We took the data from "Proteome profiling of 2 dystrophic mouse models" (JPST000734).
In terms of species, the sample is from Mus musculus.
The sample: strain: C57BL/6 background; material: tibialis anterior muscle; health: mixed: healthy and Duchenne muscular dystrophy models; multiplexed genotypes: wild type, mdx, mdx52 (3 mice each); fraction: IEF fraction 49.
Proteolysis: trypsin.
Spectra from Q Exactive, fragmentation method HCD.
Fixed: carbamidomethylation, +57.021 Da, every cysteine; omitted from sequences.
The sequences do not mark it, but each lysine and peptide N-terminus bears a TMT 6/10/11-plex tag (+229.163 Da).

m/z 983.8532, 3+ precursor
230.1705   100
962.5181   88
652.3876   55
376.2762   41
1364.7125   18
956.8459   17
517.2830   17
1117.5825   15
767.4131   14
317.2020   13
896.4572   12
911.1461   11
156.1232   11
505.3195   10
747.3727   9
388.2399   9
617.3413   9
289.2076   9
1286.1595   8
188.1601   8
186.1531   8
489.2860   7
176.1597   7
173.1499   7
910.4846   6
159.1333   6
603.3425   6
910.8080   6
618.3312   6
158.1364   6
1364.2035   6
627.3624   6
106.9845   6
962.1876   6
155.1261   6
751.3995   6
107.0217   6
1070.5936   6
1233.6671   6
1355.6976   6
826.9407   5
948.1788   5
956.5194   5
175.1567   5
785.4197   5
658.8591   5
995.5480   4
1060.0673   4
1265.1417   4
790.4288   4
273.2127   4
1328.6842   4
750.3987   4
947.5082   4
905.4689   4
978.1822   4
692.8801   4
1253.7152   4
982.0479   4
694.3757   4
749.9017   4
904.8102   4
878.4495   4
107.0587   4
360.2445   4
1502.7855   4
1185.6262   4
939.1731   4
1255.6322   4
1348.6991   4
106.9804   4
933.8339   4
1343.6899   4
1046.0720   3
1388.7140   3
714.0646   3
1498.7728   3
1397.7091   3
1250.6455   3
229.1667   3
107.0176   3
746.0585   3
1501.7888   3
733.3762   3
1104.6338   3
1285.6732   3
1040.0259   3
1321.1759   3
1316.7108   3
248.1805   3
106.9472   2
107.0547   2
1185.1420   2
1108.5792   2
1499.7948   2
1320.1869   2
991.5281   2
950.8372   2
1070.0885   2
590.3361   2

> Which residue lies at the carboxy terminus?
Lysine, written K.

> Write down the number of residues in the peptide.
17 residues long.

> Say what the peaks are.
ion	m/z
y1 +K	376.2762
y2 +E	505.3195
y3 +F	652.3876
y4 +D	767.4131
y5 +E	896.4572
y6 +K	1253.7152
y6++	627.3624
y7++ +M	692.8801
y8++ +N	749.9017
y9++ +A	785.4197
b1 +S	317.2020
b2 +A	388.2399
b3 +E	517.2830
b4 +T	618.3312
b5 +E	747.3727
b6 +K	1104.6338
b7 +E	1233.6671
b7++	617.3413
y5-H2O	878.4495
b8-CH4SO	1316.7108
b10-CH4SO	1501.7888
a1	289.2076
a2	360.2445
a3	489.2860
a4	590.3361
parent-CH4SO+++	962.5181
parent-NH3+++	978.1822
internal-MKED	733.3762
intact tag	230.1705
y8++ M+1	750.3987
b10-CH4SO M+1	1502.7855

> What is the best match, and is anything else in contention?
SAETEKEM(ox)ANMKEDFEK
Chance of being right: 90%
Could also be: SAETEKEMANM(ox)KEDFEK (prob. 10%)

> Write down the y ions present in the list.
y1, y2, y3, y4, y5, y6, y7, y8 and y9.

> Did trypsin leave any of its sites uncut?
2, after K6 and K12.

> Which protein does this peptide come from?
Myosin-4 (Myh4, Q5SX39), residues 846 to 862.

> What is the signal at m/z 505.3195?
The peak at m/z 505.3195 belongs to y2, i.e. the last 2 residues (EK), charge 1+.